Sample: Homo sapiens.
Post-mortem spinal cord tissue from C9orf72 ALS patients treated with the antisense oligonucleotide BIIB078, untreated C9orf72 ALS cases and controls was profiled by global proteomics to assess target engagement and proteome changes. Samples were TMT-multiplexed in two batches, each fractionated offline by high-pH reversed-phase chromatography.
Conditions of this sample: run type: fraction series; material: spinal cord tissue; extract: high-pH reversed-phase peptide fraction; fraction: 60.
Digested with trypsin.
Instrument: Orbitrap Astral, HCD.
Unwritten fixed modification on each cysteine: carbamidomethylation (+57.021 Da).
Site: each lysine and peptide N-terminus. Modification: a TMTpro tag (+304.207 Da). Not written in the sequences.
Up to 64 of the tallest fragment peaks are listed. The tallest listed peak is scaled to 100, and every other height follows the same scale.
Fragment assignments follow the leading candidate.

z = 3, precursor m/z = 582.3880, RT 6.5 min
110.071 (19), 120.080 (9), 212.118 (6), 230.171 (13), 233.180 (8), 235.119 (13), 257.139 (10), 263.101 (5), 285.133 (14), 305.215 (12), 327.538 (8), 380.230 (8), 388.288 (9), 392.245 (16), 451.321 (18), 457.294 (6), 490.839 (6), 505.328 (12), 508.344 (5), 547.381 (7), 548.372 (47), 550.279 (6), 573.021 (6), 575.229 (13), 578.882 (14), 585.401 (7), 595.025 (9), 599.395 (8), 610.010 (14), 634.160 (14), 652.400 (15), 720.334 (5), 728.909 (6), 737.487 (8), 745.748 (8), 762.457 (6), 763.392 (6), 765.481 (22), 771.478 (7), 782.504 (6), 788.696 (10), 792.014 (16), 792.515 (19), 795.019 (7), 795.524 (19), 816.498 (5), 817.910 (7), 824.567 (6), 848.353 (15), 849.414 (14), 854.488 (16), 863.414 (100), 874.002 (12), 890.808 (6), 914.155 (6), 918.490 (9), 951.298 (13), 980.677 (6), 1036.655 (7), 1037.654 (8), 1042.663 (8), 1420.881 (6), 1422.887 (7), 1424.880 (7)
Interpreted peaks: 120.080 is F immonium | 305.215 is cleaved tag | 392.245 is b1 | 451.321 is y1 | 490.839 is y3 2+ | 505.328 is b2 | 547.381 is y4 2+ | 548.372 is y2 | 599.395 is b5 2+ | 652.400 is b3 | 737.487 is a4 | 765.481 is b4 | 980.677 is y3
ID: SIFIKPK
Estimated confidence: 99%
Could also be: -
Modifications: only the fixed ones
Calculated mass: 1744.1433 Da
Mass error: -0.6 ppm
Matched intensity: 25%
Bonds covered: 6 of 6
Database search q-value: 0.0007
Protein: Disks large homolog 1 (DLG1, Q12959)
Organism: Homo sapiens
Cleavage: one end was not made by the enzyme
Order taken from the database: none